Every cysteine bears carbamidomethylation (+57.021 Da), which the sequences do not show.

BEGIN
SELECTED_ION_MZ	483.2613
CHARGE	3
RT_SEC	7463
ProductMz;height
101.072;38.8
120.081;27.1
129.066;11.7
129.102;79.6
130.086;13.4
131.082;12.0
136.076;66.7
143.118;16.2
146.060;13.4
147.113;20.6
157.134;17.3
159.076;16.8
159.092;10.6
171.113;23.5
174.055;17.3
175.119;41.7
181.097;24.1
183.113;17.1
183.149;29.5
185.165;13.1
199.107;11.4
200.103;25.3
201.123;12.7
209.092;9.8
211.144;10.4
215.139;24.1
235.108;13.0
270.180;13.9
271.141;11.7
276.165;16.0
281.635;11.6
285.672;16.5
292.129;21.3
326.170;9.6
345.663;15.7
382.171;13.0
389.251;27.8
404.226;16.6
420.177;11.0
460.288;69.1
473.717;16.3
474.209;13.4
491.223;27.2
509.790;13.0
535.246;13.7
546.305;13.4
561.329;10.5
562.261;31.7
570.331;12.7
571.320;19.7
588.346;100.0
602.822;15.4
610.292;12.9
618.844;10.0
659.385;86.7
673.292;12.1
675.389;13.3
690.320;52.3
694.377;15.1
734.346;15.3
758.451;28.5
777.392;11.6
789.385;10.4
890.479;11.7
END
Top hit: YQQAAQVAQALTR
Probability correct: 0.99
PTMs: none | Mass error: +2.9 ppm | Cleavages seen: 10 of 12 | Order not shown by the fragments: Y1-Q2, Q3-A4
Labelled peaks:
imm(Q) 101.07
imm(Y) 136.08
VA-CO internal 143.12
VA internal 171.11
y1 175.12
QA internal 200.10
LT internal 215.14
QAA internal 271.14
y2 276.17
y5-H2O(2+) 285.67
b2 292.13
y3 389.25
y4 460.29
b4 491.22
b5 562.26
y5-H2O 570.33
y5-NH3 571.32
y5 588.35
y6 659.39
b6-NH3 673.29
b6 690.32
y7 758.45
b7 789.39

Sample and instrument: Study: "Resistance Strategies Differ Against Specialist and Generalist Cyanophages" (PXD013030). Sample details: organism: Synechococcus; treatment: cyanophage infection. Digestion enzyme: trypsin. Tandem mass spectra were obtained on Q Exactive by means of HCD fragmentation.